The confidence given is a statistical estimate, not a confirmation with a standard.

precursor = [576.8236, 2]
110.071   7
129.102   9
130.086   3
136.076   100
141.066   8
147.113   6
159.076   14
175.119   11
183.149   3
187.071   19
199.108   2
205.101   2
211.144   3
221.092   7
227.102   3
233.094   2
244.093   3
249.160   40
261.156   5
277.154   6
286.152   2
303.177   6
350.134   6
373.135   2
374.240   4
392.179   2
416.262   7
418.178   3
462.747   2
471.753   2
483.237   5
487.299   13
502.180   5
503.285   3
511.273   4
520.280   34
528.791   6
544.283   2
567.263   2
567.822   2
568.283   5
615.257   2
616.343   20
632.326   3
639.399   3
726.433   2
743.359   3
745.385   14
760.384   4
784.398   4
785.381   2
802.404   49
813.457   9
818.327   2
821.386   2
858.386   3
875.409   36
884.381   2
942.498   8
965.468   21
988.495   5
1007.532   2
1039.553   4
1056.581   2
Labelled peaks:
  520.280 y9++
  175.119 y1+
  813.457 y7+
  942.498 y8+
  110.071 immonium H
  1039.553 y9+
  511.273 y9-H2O++
  183.149 a2+
  211.144 b2+
  639.399 y5+
  462.747 y8-H2O++
  567.822 precursor-H2O++
  471.753 y8++
Assignment: LPESSHTLLR, probability 99%
Elemental formula: C50H85N15O16 | Matched intensity: 16% | Bond coverage: 5 of 9 | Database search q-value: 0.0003 | Observed mass: 1151.633 Da
Likely also present: YIDQEELNK [z=2] - y1+ 147.113, y2+ 261.156, b2+ 277.154, y3+ 374.240, b3+ 392.179, y4+ 503.285, y5+ 632.326, y6+ 760.384, y7+ 875.409, y8+ 988.495

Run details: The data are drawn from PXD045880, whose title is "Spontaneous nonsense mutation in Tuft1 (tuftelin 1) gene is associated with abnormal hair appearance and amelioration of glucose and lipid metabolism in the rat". Species of origin: Rattus norvegicus. The study asks how a spontaneous nonsense mutation in the Tuft1 gene, found in the BXH6 recombinant inbred rat strain, affects glucose and lipid metabolism. Liver proteomes of four wild-type and four Tuft1 mutant BXH6 rats were compared by label-free DDA proteomics. Sample details: strain: BXH6 recombinant inbred; material: liver; genotype: wild type. The digest was prepared with trypsin. Spectra from Orbitrap Exploris 480, fragmentation method HCD.